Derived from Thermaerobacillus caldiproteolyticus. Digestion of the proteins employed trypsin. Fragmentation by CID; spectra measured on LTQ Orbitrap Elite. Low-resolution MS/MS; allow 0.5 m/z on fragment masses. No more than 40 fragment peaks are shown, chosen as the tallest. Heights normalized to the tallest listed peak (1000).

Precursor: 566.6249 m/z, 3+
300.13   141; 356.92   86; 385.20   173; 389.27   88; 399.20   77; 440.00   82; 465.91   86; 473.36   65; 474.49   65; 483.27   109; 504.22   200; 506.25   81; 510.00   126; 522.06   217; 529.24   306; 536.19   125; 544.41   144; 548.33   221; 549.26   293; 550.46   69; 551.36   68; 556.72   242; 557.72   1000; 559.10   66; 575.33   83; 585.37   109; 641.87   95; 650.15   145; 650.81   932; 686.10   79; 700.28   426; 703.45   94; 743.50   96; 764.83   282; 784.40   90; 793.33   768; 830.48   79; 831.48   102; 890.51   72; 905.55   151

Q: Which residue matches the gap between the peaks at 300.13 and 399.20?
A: The spacing comes out at 99.07. That corresponds to valine (V), residue mass 99.07.

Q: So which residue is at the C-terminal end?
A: R, arginine.

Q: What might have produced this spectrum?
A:
* IGEVWASKDHADTLR 99%

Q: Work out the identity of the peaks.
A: 557.72 y10^2+, 650.81 y11^2+, 793.33 y14^2+, 700.28 y12^2+, 529.24 y14^3+, 764.83 y13^2+, 522.06 y9^2+, 504.22 y4, 300.13 b3, 585.37 b5, 743.50 b7, 389.27 y3, 356.92 y6^2+, 575.33 y5, 399.20 b4

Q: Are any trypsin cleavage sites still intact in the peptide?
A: 1 in total, after K8.